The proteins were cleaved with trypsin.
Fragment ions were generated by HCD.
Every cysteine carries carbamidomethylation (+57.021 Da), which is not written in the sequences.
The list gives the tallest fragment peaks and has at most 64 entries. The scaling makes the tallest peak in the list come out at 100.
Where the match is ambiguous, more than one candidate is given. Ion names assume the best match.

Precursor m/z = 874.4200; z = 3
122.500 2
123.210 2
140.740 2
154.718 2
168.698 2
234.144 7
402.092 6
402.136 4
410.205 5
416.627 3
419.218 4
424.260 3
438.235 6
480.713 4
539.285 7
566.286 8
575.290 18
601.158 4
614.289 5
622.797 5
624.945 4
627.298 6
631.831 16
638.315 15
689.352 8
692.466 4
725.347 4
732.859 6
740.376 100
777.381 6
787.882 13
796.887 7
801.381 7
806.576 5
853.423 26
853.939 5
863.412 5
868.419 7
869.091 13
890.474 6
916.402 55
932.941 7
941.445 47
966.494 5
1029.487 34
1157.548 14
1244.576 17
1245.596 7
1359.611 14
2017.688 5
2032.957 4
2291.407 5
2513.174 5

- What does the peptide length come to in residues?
  24 residues in total.

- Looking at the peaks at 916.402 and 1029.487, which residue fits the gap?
  Subtraction gives 113.085, which matches the residue mass of leucine or isoleucine (L/I) (113.084).

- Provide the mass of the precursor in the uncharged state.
  Computed: 2620.238 Da. Method: (m/z − 1.00728) × 3.

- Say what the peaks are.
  [(234.144, "y2+ +SK"), (438.235, "y4+ +GF"), (539.285, "y5+ +T"), (801.381, "y7+ +DF"), (916.402, "y8+ +D"), (1029.487, "y9+ +I"), (1157.548, "y10+ +Q"), (1244.576, "y11+ +S"), (622.797, "y11++"), (1359.611, "y12+ +D"), (941.445, "y17++"), (627.298, "b6+"), (740.376, "b7+ +I"), (419.218, "b8++ +P"), (575.290, "b11++ +PSQ"), (631.831, "b12++ +L"), (689.352, "b13++ +D"), (732.859, "b14++ +S"), (796.887, "b15++ +Q"), (853.423, "b16++ +I"), (614.289, "y11-NH3++"), (932.941, "y17-NH3++"), (1245.596, "y23-H2O++"), (566.286, "b11-H2O++"), (787.882, "b15-H2O++"), (868.419, "precursor-H2O+++"), (410.205, "int PPSQ"), (638.315, "int PPSQLD")]

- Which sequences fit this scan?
  LM(+15.99)TGHAIPPSQLDSQIDDFTGFSK (confidence 0.99)